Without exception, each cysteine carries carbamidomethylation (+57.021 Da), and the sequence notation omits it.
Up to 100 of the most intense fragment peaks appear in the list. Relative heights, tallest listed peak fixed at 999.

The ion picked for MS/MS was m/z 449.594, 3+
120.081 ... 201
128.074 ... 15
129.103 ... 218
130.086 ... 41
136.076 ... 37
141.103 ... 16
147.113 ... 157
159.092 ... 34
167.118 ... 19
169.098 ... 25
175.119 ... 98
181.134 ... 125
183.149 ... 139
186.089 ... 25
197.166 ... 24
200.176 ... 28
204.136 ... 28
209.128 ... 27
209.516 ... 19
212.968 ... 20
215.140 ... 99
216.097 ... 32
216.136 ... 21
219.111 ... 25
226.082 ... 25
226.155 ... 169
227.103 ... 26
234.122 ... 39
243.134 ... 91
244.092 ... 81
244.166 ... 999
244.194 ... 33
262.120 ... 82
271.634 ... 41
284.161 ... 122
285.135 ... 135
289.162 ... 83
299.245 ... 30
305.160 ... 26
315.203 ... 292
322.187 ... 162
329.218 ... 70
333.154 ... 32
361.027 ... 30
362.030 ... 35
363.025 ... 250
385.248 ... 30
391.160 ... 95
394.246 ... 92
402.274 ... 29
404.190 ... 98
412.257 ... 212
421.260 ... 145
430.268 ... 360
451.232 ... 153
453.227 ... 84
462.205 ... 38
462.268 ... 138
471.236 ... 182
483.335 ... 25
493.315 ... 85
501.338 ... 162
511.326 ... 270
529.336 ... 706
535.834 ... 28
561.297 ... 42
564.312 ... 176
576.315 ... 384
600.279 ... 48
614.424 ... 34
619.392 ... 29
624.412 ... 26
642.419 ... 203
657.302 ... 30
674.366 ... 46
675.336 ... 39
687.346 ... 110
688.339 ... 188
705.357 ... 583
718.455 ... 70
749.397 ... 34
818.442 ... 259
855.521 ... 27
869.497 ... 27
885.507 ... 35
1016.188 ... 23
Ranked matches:
1. KVTTVLENFAPK | 0.99
Modified residues: none; Cleavages seen: 9 of 11; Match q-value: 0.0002; From protein: NIF3-like protein 1 (LOC113504423, A0A7E5WP16); Residues: 122-133; Observed mass: 1345.760 Da; Order not fixed by the main ion series: K1-T3
Assigned peaks: Imm-F (120.081) | y1-H2O (129.103) | y1-NH3 (130.086) | internal AP-CO (141.103) | y1 (147.113) | internal AP (169.098) | a2 (200.176) | internal LE-CO (215.140) | internal EN-CO (216.097) | internal FA (219.111) | internal EN-H2O (226.082) | y2-H2O (226.155) | internal NF-CO (234.122) | internal LE (243.134) | internal EN (244.092) | y2 (244.166) | internal NF (262.120) | y3 (315.203) | b3 (329.218) | internal NFA (333.154) | internal ENF (391.160) | a4 (402.274) | b4-H2O (412.257) | b4 (430.268) | y4 (462.268) | a5 (501.338) | b5-H2O (511.326) | b5 (529.336) | y5 (576.315) | a6 (614.424) | b6-H2O (624.412) | b6 (642.419) | y6-H2O (687.346) | y6 (705.357) | y7 (818.442) | b8 (885.507)

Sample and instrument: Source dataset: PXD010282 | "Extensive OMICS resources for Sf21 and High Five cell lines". Species listed for the study: Spodoptera frugiperda and Trichoplusia ni. Experimental condition: strain: High Five; material: cells; extract: tryptic peptides, high pH reversed-phase prefractionated; method: MaxQuant Andromeda peak list, HCD FTMS. The digesting enzyme was trypsin. Note that fragments of known charge are reported as if singly charged.